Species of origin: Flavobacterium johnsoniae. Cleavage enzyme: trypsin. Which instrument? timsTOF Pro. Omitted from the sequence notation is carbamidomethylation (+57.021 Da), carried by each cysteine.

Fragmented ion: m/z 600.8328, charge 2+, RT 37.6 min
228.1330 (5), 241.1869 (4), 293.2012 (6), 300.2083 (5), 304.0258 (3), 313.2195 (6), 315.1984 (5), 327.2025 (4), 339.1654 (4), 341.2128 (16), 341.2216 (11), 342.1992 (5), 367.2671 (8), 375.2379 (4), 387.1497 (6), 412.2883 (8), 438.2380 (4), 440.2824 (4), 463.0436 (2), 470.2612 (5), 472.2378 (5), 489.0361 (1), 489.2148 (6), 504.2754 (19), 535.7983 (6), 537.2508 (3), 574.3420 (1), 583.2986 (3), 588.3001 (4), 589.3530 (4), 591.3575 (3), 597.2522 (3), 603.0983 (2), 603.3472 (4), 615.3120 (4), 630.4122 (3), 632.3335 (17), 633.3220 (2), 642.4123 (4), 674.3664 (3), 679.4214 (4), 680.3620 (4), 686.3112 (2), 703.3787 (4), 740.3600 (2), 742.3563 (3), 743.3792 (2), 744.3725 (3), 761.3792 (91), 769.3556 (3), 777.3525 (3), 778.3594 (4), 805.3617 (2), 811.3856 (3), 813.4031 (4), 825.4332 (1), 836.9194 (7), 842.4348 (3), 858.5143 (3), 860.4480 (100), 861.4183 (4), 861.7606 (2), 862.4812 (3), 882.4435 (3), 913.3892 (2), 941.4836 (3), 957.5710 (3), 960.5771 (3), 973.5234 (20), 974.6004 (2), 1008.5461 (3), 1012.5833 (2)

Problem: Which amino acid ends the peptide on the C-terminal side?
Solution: Arginine, R.

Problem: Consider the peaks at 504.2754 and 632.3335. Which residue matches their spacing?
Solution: The residue matching the gap of 128.0581 is glutamine (Q), residue mass 128.0586.

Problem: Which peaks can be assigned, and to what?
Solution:
375.24: y3
504.28: y4
632.33: y5
761.38: y6
860.45: y7
973.52: y8
228.13: b3
341.22: b4
440.28: b5
615.31: y5-NH3
743.38: y6-H2O
842.43: y7-H2O
680.36: b7-NH3
1008.55: b10-H2O
313.22: a4
412.29: a5
342.20: internal-IVE
387.15: internal-EQE
470.26: internal-IVEQ

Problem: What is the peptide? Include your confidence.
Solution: GGIIVEQETVR
Conf.: 0.99

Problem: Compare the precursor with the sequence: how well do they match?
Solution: Computed m/z 600.8328, giving 0.0 ppm error.

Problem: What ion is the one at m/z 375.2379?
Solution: The signal at m/z 375.2379 is annotated y3: the last 3 residues (TVR), charge 1+.